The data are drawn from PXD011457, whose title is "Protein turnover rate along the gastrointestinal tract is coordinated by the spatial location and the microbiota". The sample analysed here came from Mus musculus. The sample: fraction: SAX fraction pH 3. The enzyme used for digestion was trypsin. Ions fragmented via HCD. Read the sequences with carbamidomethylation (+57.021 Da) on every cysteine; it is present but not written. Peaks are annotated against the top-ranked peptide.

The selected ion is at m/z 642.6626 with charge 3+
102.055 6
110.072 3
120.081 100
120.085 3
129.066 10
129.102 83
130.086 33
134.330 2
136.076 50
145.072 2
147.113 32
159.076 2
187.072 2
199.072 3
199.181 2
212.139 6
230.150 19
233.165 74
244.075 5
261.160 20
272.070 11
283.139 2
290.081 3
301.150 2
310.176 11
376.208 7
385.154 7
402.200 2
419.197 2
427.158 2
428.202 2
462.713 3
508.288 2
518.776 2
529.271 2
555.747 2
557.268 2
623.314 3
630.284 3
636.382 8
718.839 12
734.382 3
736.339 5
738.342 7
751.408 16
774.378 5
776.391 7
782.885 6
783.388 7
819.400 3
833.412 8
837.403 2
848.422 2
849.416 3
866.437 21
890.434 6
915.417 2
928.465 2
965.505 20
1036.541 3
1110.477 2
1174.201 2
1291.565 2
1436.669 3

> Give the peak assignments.
y1	147.113
y2	310.176
y5	636.382
y6	751.408
y6²⁺	376.208
y7	866.437
y8	965.505
y9	1036.541
y9²⁺	518.776
y13	1436.669
y13²⁺	718.839
y14²⁺	782.885
y15²⁺	833.412
b2	261.160
b7	776.391
b8	890.434
y1-H2O	129.102
y1-NH3	130.086
y6-NH3	734.382
y7-H2O	848.422
y7-NH3	849.416
y14-NH3²⁺	774.378
a2	233.165
internal TK-H2O	212.139
internal TK	230.150
internal KGD	301.150
internal TKGD	402.200
imm(F)	120.081
imm(Y)	136.076
y14²⁺ M+1	783.388

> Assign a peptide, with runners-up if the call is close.
FLTKGDNNAVDDRGLYK 0.99

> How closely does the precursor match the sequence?
m/z calculated: 642.6620. Resulting error: +0.9 ppm.

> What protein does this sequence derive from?
Signal peptidase complex catalytic subunit SEC11A (Sec11a, Q9R0P6), residues 111 to 127.